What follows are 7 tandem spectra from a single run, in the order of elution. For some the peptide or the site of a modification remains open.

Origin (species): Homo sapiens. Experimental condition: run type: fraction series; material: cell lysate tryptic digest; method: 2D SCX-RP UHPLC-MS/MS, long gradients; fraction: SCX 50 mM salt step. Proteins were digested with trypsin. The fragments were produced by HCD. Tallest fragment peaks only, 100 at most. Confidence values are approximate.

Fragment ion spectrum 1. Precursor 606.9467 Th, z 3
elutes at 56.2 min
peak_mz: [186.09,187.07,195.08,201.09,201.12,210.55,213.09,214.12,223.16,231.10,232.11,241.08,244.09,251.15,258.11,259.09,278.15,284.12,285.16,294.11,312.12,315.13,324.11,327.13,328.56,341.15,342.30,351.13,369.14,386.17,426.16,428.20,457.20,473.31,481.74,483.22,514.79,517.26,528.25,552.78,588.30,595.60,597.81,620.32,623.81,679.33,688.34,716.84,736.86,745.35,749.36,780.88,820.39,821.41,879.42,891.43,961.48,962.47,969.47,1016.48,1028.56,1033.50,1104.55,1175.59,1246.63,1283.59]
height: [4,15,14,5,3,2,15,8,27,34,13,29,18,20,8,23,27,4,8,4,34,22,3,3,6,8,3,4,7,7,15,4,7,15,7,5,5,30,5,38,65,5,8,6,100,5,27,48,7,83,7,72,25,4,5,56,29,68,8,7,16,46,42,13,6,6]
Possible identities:
- EEAGGEAAAAAAAERGEMK (99%)
Molecular formula: C72H119N23O30S; Protein match: AT-rich interactive domain-containing protein 1A (ARID1A, O14497); Neutral mass: 1817.818 Da; Order taken from the database: R15-E17, M18-K19
Ions assigned: 278.15 is y2 | 620.32 is y5 | 749.36 is y6 | 820.39 is y7 | 891.43 is y8 | 962.47 is y9 | 481.74 is y9(2+) | 1033.50 is y10 | 517.26 is y10(2+) | 1104.55 is y11 | 552.78 is y11(2+) | 1175.59 is y12 | 588.30 is y12(2+) | 1246.63 is y13 | 623.81 is y13(2+) | 688.34 is y14(2+) | 716.84 is y15(2+) | 745.35 is y16(2+) | 780.88 is y17(2+) | 259.09 is b2 | 1016.48 is y10-17 | 679.33 is y14-18(2+) | 241.08 is b2-18 | 312.12 is b3-18 | 369.14 is b4-18 | 426.16 is b5-18 | 231.10 is a2 | 186.09 is int AGG | 187.07 is int GE | 201.09 is int EA | 214.12 is int AAA | 244.09 is int GGE | 258.11 is int EAG | 285.16 is int AAAA | 315.13 is int EAGG

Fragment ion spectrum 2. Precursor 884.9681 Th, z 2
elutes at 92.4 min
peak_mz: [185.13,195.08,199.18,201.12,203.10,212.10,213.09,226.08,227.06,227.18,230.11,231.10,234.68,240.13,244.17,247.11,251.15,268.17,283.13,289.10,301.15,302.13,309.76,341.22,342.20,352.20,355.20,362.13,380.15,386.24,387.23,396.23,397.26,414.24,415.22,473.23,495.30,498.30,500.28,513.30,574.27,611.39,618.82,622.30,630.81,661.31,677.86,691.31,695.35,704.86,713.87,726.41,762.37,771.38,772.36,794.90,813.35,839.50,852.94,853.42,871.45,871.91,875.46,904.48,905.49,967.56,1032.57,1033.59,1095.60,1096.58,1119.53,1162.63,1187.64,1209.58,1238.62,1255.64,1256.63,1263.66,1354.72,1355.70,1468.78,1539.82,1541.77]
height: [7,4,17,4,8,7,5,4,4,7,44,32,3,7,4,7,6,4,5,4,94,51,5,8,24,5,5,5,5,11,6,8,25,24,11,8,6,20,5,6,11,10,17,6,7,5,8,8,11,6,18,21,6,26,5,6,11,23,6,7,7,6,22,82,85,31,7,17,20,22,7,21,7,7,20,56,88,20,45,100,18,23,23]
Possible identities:
- TQAIVC[+57.0215]Q[+0.9840]QLDLTHLK (98%)
Molecular formula: C76H129N21O25S; Protein match: ATP-binding cassette sub-family E member 1 (ABCE1, P61221); Neutral mass: 1767.922 Da; Order taken from the database: T1-Q2, H13-K15
Ions assigned: 397.26 is y3 | 498.30 is y4 | 611.39 is y5 | 726.41 is y6 | 839.50 is y7 | 967.56 is y8 | 1096.58 is y9 | 1256.63 is y10 | 1355.70 is y11 | 1468.78 is y12 | 1539.82 is y13 | 230.11 is b2 | 301.15 is b3 | 414.24 is b4 | 513.30 is b5 | 1238.62 is y10-18 | 212.10 is b2-18 | 213.09 is b2-17 | 396.23 is b4-18 | 495.30 is b5-18 | 386.24 is a4 | 185.13 is int AI | 251.15 is int HL | 342.20 is int LDL | 352.20 is int LTH

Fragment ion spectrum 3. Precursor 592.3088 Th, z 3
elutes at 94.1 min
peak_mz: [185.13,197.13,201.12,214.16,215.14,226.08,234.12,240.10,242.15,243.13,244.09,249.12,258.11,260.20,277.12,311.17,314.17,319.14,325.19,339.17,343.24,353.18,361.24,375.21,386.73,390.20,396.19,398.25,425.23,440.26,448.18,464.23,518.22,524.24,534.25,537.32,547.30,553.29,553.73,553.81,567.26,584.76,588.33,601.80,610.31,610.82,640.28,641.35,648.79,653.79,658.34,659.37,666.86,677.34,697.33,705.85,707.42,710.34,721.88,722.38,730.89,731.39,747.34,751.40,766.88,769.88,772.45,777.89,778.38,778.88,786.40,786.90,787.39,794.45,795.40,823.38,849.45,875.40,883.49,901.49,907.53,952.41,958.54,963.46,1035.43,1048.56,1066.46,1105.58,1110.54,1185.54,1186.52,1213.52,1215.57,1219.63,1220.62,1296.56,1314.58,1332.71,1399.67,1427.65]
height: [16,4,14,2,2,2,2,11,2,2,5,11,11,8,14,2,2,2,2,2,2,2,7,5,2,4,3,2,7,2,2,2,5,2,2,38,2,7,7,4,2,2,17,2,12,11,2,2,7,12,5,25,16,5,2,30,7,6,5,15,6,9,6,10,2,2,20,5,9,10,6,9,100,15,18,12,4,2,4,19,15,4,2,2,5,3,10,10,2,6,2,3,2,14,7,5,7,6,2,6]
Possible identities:
- ALEQLNGFELAGRPMK isolated at M+1 (60%)
- ALEQ[+0.9840]LNGFELAGRPMK (30%)
Protein match: RNA-binding protein 39 (RBM39, Q14498); Neutral mass: 1773.905 Da (M+1 peak)
Ions assigned (top candidate): 375.21 is y3 | 588.33 is y5 | 659.37 is y6 | 772.45 is y7 | 386.73 is y7(2+) | 901.49 is y8 | 1048.56 is y9 | 1105.58 is y10 | 553.29 is y10(2+) | 1219.63 is y11 | 1332.71 is y12 | 666.86 is y12(2+) | 730.89 is y13(2+) | 795.40 is y14(2+) | 185.13 is b2 | 314.17 is b3 | 883.49 is y8-18 | 601.80 is y11-17(2+) | 658.34 is y12-17(2+) | 721.88 is y13-18(2+) | 722.38 is y13-17(2+) | 786.40 is y14-18(2+) | 786.90 is y14-17(2+) | 242.15 is int LAG | 319.14 is int NGF | 390.20 is int FEL | 448.18 is int NGFE | 731.39 is y13(2+) 13C

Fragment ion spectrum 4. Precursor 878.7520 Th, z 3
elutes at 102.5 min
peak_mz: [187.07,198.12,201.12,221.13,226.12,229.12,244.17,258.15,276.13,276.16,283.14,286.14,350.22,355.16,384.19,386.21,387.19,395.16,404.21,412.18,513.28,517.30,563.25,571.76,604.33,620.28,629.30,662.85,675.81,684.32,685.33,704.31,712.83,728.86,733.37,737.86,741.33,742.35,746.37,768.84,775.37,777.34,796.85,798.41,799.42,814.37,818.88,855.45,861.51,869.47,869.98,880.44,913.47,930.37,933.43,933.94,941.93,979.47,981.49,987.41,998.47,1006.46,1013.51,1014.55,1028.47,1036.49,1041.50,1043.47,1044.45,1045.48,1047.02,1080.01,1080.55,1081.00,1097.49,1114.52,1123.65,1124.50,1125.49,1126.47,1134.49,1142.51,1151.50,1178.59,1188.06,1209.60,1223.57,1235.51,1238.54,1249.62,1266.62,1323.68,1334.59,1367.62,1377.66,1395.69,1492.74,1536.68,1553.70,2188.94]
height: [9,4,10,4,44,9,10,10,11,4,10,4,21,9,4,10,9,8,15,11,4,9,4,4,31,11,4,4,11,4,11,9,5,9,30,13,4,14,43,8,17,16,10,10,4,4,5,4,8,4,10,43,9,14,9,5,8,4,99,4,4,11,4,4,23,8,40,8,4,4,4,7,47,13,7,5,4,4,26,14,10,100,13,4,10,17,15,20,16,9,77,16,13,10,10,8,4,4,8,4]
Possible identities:
- VLHYGDLDDNPQGEVTFESLQEK isolated at M+1 (90%)
Molecular formula: C115H173N29O42; Protein match: Engulfment and cell motility protein 2 (ELMO2, Q96JJ3); Neutral mass: 2633.234 Da (M+1 peak); Order taken from the database: V1-H3, G5-D6, E22-K23
Ions assigned: 276.16 is y2 | 404.21 is y3 | 517.30 is y4 | 604.33 is y5 | 733.37 is y6 | 880.44 is y7 | 981.49 is y8 | 1080.55 is y9 | 1209.60 is y10 | 1266.62 is y11 | 746.37 is y13(2+) | 350.22 is b3 | 513.28 is b4 | 685.33 is b6 | 798.41 is b7 | 1028.47 is b9 | 1142.51 is b10 | 571.76 is b10(2+) | 620.28 is b11(2+) | 1367.62 is b12 | 684.32 is b12(2+) | 712.83 is b13(2+) | 1553.70 is b14 | 777.34 is b14(2+) | 258.15 is y2-18 | 386.21 is y3-18 | 387.19 is y3-17 | 1377.66 is y12-17 | 737.86 is y13-17(2+) | 1124.50 is b10-18 | 1125.49 is b10-17 | 563.25 is b10-17(2+) | 675.81 is b12-17(2+) | 704.31 is b13-17(2+) | 1536.68 is b14-17 | 768.84 is b14-17(2+) | 941.93 is b17-18(2+) | 1006.46 is b18-18(2+) | 1114.52 is a10 | 187.07 is int GE | 198.12 is int PQ-28 | 201.12 is int VT | 226.12 is int PQ | 229.12 is int DL | 283.14 is int PQG | 286.14 is int GDL | 412.18 is int PQGE

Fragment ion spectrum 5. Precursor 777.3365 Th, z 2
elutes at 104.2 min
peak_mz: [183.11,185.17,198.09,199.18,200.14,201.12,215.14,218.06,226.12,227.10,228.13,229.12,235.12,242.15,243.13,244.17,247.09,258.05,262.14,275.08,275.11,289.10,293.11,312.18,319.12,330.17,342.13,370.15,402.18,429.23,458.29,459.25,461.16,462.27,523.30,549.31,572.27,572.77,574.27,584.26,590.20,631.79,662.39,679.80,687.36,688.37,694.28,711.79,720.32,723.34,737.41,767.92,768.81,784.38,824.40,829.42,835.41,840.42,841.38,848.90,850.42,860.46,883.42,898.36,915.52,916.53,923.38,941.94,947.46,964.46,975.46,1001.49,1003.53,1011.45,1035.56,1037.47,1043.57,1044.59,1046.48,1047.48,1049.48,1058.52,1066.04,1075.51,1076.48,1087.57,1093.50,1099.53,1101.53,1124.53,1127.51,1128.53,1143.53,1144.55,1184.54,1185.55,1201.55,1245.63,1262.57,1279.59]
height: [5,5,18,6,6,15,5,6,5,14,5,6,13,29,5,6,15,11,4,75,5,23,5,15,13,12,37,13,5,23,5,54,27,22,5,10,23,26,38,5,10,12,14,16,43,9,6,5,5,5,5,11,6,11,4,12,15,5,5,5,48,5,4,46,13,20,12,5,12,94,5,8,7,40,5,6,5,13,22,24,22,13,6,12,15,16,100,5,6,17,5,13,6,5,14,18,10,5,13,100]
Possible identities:
- NC[+57.0215]WQ[+0.9840]NYLDFHR (99%)
Molecular formula: C69H92N20O20S; Protein match: Cytochrome c oxidase subunit 6B1 (COX6B1, P14854); Neutral mass: 1552.658 Da; Order taken from the database: H10-R11
Ions assigned: 312.18 is y2 | 459.25 is y3 | 574.27 is y4 | 687.36 is y5 | 850.42 is y6 | 964.46 is y7 | 1093.50 is y8 | 1279.59 is y9 | 720.32 is y10(2+) | 275.08 is b2 | 461.16 is b3 | 590.20 is b4 | 1075.51 is y8-18 | 1076.48 is y8-17 | 1262.57 is y9-17 | 631.79 is y9-17(2+) | 711.79 is y10-17(2+) | 258.05 is b2-17 | 247.09 is a2 | 768.81 is p-17(2+) | 201.12 is int LD-28 | 229.12 is int LD

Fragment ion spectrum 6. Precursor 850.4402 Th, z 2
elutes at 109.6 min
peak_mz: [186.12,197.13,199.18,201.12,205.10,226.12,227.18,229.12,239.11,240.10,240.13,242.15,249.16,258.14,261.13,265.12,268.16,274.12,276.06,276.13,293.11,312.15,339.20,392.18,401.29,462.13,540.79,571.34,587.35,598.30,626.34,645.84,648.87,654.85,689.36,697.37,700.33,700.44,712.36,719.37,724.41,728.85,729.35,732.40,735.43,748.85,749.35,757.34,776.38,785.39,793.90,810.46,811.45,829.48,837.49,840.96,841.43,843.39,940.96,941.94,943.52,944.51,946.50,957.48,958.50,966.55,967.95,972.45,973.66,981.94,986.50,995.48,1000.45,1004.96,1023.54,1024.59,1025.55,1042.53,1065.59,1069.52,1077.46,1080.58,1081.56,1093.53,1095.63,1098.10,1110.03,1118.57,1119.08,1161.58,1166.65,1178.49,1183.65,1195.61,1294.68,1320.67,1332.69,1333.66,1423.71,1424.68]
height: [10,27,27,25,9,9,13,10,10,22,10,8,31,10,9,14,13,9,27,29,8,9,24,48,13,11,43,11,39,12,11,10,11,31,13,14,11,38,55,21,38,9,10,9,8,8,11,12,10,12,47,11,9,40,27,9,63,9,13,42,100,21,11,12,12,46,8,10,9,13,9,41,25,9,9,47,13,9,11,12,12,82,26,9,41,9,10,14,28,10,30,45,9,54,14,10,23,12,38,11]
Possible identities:
- LYDLN[+0.9840]HNEIGELIR (99%)
Molecular formula: C75H118N20O25; Protein match: U5 small nuclear ribonucleoprotein 200 kDa helicase (SNRNP200, O75643); Neutral mass: 1698.866 Da; Order taken from the database: G10-E11, L12-R14
Ions assigned: 401.29 is y3 | 587.35 is y5 | 700.44 is y6 | 829.48 is y7 | 943.52 is y8 | 1080.58 is y9 | 540.79 is y9(2+) | 1195.61 is y10 | 598.30 is y10(2+) | 654.85 is y11(2+) | 1423.71 is y12 | 712.36 is y12(2+) | 793.90 is y13(2+) | 392.18 is b3 | 757.34 is b6 | 1000.45 is b8 | 811.45 is y7-18 | 645.84 is y11-18(2+) | 785.39 is y13-17(2+) | 249.16 is a2 | 841.43 is p-18(2+)

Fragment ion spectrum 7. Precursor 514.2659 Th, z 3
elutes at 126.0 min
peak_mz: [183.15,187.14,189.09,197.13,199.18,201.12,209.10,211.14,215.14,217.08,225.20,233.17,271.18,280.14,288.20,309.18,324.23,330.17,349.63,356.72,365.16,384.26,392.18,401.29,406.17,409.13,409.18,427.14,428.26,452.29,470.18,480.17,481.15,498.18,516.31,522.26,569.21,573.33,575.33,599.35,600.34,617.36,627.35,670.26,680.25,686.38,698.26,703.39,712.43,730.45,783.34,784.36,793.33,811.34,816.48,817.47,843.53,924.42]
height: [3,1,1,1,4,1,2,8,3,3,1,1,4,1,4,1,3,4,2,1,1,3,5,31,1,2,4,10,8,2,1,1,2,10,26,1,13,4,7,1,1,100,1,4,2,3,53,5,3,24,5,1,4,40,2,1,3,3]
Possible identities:
- C[+57.0215]Q[+0.9840]HAAEIITDLLR (99%)
Molecular formula: C65H109N19O22S; Protein match: Far upstream element-binding protein 1 (FUBP1, Q96AE4); Neutral mass: 1539.776 Da; Order taken from the database: C1-H3, L12-R13
Ions assigned: 288.20 is y2 | 401.29 is y3 | 516.31 is y4 | 617.36 is y5 | 309.18 is y5(2+) | 730.45 is y6 | 843.53 is y7 | 427.14 is b3 | 498.18 is b4 | 569.21 is b5 | 698.26 is b6 | 349.63 is b6(2+) | 811.34 is b7 | 406.17 is b7(2+) | 924.42 is b8 | 271.18 is y2-17 | 384.26 is y3-17 | 599.35 is y5-18 | 712.43 is y6-18 | 356.72 is y6-18(2+) | 409.13 is b3-18 | 480.17 is b4-18 | 481.15 is b4-17 | 680.25 is b6-18 | 793.33 is b7-18 | 470.18 is a4 | 670.26 is a6 | 783.34 is a7 | 187.14 is int IT-28 | 189.09 is int TD-28 | 197.13 is int IT-18 | 209.10 is int HA | 215.14 is int IT | 217.08 is int TD | 280.14 is int HAA | 330.17 is int ITD | 409.18 is int Q[+0.9840]HAA